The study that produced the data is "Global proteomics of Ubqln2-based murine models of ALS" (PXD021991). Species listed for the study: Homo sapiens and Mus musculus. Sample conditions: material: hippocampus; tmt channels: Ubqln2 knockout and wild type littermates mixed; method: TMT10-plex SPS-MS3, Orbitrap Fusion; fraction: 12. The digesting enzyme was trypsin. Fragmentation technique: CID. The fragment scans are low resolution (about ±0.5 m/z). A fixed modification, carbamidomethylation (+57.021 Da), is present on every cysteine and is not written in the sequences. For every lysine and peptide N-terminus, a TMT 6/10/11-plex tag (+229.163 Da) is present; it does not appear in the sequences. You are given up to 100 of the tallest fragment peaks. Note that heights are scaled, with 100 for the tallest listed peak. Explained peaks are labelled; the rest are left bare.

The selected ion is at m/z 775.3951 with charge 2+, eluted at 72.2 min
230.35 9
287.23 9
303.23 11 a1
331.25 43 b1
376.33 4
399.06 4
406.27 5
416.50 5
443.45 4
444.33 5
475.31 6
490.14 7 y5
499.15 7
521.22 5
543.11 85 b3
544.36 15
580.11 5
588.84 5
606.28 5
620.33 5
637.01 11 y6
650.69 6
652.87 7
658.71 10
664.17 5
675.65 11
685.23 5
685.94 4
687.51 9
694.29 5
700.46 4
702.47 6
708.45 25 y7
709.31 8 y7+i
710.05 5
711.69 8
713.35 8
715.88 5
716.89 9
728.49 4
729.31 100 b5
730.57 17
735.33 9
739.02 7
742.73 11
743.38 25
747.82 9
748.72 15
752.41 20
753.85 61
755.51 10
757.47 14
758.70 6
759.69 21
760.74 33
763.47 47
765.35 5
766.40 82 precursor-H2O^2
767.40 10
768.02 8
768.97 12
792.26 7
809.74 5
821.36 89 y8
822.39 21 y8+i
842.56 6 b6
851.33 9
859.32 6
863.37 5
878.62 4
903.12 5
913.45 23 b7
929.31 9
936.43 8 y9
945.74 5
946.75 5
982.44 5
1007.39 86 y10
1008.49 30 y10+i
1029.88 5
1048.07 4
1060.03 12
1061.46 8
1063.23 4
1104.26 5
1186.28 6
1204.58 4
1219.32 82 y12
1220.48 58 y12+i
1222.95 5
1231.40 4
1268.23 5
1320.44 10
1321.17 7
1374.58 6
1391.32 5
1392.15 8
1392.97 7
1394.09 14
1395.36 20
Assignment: TPDADLAFGNSGR
Estimated confidence: firm, 99%
Modified residues: only the fixed ones
Elemental formula: C63[13C]4H105N18[15N]O23
Mass error: +1.4 ppm
Explained intensity: 51%
Bonds covered: 7 of 12
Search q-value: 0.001
Protein match: Formin-1 (Fmn1, Q05860)
Residues: 242-254
Measured neutral mass: 1548.776 Da